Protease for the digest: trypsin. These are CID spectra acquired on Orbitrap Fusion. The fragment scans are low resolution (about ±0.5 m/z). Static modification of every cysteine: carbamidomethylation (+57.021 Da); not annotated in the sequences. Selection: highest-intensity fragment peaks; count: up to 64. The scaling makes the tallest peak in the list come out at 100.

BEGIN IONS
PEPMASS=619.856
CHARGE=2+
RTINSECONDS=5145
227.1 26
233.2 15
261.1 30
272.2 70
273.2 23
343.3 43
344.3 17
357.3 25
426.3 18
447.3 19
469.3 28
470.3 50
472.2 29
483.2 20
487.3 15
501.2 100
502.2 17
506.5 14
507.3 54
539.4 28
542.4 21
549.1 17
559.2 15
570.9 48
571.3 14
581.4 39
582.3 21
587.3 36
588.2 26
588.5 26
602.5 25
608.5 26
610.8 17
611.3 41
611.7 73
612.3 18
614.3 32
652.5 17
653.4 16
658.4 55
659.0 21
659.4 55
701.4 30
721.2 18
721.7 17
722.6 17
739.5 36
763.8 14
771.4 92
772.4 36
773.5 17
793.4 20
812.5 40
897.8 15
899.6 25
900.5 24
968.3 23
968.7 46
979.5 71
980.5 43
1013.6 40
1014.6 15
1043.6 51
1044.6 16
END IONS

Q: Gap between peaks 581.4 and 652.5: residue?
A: The observed gap, 71.1, agrees with the residue mass of alanine (A), 71.0.

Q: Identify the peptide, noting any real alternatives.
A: LLLQLADEAPR (prob. 99%)

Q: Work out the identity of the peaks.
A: {"272.2": "y2+", "343.3": "y3+", "472.2": "y4+", "587.3": "y5+", "658.4": "y6+", "771.4": "y7+", "899.6": "y8+", "227.1": "b2+", "581.4": "b5+", "652.5": "b6+", "610.8": "parent-H2O++", "772.4": "y7+ 13C"}

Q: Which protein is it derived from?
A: Septin-type G domain-containing protein (AB1Y20_023589, A0AB34JH60), residues 126 to 136.